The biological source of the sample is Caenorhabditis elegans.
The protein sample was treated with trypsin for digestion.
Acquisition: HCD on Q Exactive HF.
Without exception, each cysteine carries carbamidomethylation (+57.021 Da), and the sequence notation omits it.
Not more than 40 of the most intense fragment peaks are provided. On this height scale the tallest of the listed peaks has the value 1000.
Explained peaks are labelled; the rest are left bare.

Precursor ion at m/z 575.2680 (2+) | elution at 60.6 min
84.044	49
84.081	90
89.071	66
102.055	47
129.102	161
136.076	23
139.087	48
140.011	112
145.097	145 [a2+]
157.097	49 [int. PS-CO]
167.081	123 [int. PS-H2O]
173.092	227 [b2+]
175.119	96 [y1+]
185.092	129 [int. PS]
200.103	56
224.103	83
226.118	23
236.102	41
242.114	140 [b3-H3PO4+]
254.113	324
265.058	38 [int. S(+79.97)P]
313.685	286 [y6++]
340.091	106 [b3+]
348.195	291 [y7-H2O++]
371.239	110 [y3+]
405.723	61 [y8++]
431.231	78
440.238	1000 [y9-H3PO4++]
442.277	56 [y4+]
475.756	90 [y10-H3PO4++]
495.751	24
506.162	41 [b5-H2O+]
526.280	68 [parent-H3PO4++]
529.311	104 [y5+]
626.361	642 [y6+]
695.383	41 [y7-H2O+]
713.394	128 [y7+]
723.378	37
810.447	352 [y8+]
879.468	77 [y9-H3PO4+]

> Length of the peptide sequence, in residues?
The peptide has 11 residues.

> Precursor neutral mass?
A neutral mass of 1148.521 Da follows from (m/z − 1.00728) × 2.

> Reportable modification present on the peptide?
Yep: phosphorylation on S3.

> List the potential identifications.
TAS(+79.97)PSPSAPVR
Estimated confidence: 99%

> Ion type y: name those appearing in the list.
y1, y3, y4, y5, y6, y7 and y8.